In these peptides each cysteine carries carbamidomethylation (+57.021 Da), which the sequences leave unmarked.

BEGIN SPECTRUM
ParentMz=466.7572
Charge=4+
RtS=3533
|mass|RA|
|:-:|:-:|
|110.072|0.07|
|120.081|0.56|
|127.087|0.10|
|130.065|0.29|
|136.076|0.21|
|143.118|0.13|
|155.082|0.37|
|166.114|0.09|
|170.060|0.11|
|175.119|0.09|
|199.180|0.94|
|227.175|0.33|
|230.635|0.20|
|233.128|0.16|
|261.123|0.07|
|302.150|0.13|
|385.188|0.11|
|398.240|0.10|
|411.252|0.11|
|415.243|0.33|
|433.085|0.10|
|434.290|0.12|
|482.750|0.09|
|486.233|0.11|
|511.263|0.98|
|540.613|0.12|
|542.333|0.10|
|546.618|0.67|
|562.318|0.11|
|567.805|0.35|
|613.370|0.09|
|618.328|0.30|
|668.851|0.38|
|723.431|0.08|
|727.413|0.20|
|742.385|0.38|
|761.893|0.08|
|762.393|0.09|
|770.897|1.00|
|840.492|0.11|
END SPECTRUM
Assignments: 120.081 imm. F, 127.087 internal-PG-CO, 155.082 internal-PG, 199.180 a2, 227.175 b2, 302.150 internal-PGF, 482.750 y7++, 511.263 y8++, 546.618 y14+++, 567.805 y9++, 618.328 y10++, 668.851 y11++, 742.385 y12++, 761.893 y13-H2O++, 762.393 y13-H2O++ isotope, 770.897 y13++
Rank 1: LLPGFTTLGFKDERRN
Probability correct: 99%
Precursor error: -0.3 ppm; Measured neutral mass: 1863.000 Da; Residues the ladder does not order: F10-N16

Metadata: The sample was obtained from Homo sapiens. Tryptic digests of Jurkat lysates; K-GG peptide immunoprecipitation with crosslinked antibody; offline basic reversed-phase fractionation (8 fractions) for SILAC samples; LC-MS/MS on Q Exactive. Sample conditions: strain: Jurkat; extract: K-GG peptide immunoprecipitation; method: SILAC triple labelling (light/medium/heavy), basic reversed-phase fractionation; fraction: basic reversed-phase fraction 2. These are HCD spectra.